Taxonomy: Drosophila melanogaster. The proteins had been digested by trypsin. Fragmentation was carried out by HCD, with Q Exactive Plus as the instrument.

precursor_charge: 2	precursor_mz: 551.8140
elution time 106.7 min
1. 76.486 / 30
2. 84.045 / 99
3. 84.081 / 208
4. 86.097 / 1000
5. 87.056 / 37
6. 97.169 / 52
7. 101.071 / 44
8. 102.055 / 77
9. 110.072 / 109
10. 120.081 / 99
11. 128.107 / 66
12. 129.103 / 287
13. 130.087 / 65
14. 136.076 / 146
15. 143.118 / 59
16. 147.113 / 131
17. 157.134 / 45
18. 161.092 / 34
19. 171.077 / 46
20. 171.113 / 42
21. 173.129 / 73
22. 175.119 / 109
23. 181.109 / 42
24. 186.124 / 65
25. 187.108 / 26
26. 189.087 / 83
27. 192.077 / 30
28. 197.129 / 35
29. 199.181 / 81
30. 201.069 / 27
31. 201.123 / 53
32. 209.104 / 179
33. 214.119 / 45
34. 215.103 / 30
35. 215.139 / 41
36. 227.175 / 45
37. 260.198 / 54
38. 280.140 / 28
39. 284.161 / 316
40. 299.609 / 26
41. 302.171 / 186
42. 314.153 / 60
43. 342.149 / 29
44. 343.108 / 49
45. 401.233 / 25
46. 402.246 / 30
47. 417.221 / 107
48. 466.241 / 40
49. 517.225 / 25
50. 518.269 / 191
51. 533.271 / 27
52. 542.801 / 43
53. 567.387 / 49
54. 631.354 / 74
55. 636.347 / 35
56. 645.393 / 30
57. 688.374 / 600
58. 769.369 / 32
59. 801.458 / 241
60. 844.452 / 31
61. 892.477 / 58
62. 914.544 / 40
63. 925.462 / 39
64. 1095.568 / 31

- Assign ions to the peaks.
  86.097 is imm(L/I) | 688.374 is y8+ | 284.161 is b3-H2O+ | 801.458 is y9+ | 518.269 is y6+ | 302.171 is b3+ | 175.119 is y1+ | 417.221 is y5+ | 189.087 is b2+ | 199.181 is LI-CO internal | 631.354 is y7+ | 173.129 is SL-CO internal | 143.118 is IG-CO internal | 201.123 is SL internal | 171.077 is b2-H2O+ | 227.175 is LI internal | 171.113 is IG internal | 215.139 is LT internal | 914.544 is y10+ | 197.129 is LT-H2O internal | 161.092 is a2+ | 401.233 is y9++

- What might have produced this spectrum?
  TSLIGLTGGGAR (confidence 99%)

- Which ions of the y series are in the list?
  y1, y5, y6, y7, y8, y9 and y10.

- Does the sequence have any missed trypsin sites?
  Zero missed sites.

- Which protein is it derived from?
  Uncharacterized protein, isoform H (CG32689, X2JEC6), residues 558 to 569; it is shared, with other genes numbering 5.

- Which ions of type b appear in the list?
  b2 and b3.